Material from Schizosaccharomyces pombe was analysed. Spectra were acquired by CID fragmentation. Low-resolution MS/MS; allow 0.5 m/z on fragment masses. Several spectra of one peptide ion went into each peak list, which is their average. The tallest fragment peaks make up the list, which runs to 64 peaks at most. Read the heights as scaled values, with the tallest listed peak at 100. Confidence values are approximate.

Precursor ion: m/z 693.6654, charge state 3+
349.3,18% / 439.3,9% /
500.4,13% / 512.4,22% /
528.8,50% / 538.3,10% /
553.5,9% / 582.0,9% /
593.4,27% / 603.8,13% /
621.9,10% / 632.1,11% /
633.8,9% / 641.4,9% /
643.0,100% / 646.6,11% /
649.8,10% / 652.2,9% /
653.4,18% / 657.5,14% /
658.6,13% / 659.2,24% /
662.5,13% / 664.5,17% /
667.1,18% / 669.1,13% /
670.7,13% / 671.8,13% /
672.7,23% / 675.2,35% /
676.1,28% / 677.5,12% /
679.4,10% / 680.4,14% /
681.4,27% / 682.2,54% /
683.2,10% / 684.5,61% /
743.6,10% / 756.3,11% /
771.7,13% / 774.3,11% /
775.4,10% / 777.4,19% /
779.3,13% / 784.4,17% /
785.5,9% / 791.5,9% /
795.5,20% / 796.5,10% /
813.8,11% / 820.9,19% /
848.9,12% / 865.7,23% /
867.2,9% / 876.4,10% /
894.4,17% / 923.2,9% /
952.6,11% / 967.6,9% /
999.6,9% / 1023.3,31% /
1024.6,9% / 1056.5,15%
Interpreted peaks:
| m/z | ion |
|---|---|
| 643.0 | y11++ |
| 682.2 | b6 |
| 528.8 | y9++ |
| 1023.3 | b9 |
| 593.4 | y10++ |
| 659.2 | y5 |
| 512.4 | b9++ or y4 |
| 795.5 | b7 |
| 820.9 | y15++ |
| 777.4 | b7-H2O |
| 653.4 | b12++ |
| 349.3 | y3 |
| 784.4 | b14++ |
| 894.4 | b8 |
| 1056.5 | y9 |
| 774.3 | y6 |
| 683.2 | b6 isotope |
| 538.3 | b4 |
| 796.5 | b7 isotope |
| 999.6 | y8 |
| 439.3 | b3 |
Leading candidate: YFQVGSIVEGPQDFYSSR, probability 99%
Modified residues: none
Theoretical neutral mass: 2077.9745 Da
Bond coverage: 11 of 17
Protein match: rRNA-processing protein fcf2 (fcf2, O42877)
Species: Schizosaccharomyces pombe